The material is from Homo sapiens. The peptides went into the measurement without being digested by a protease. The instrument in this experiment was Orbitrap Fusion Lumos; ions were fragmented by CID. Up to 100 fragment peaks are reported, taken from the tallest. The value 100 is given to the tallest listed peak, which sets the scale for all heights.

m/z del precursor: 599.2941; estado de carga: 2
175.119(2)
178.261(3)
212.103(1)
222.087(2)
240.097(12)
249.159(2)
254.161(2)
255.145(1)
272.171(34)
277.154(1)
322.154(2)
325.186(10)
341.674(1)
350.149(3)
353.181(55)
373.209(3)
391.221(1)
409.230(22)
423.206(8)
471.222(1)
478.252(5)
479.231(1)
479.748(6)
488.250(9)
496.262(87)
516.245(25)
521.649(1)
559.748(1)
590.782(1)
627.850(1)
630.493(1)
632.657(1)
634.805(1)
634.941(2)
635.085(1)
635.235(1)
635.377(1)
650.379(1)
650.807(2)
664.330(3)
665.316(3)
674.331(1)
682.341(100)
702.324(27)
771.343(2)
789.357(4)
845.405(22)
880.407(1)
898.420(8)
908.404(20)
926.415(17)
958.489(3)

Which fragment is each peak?
175.119: y1
272.171: y2
409.230: y3
496.262: y4
682.341: y5
341.674: y5++
845.405: y6
423.206: y6++
958.489: y7
479.748: y7++
240.097: b2
353.181: b3
516.245: b4
702.324: b5
789.357: b6
926.415: b7
254.161: y2-H2O
255.145: y2-NH3
391.221: y3-H2O
478.252: y4-H2O
479.231: y4-NH3
664.330: y5-H2O
665.316: y5-NH3
222.087: b2-H2O
771.343: b6-H2O
908.404: b7-H2O
212.103: a2
325.186: a3
488.250: a4
674.331: a5
898.420: a7
590.782: precursor-NH3++
249.159: int. LY-CO
277.154: int. LY
322.154: int. YW-CO
350.149: int. YW

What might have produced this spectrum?
(-17.03)-QQLYWSHPR (99%)

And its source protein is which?
Small ribosomal subunit protein uS14 (RPS29, P62273), residues 4 to 12.

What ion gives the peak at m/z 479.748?
m/z 479.748: y7++, the last 7 residues (LYWSHPR), charge 2+.

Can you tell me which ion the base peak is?
The peak at m/z 682.341 comes from y5, that is, the last 5 residues (WSHPR), charge 1+.